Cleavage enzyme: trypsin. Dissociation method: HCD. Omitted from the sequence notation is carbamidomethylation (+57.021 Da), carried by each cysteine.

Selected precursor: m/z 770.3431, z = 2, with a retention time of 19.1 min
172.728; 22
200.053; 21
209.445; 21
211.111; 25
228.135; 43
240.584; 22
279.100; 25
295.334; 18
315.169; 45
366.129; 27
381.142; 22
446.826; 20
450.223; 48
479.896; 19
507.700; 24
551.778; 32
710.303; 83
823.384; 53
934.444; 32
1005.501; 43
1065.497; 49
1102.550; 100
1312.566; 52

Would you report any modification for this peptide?
No, there is none to report.

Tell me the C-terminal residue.
K, lysine.

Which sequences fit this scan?
  LNSCNQIMESSEK (0.99)

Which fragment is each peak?
710.303 [y6] | 823.384 [y7] | 1312.566 [y11] | 1065.497 [y9] | 450.223 [y4] | 315.169 [b3] | 228.135 [b2] | 934.444 [y8-NH3] | 211.111 [b2-NH3]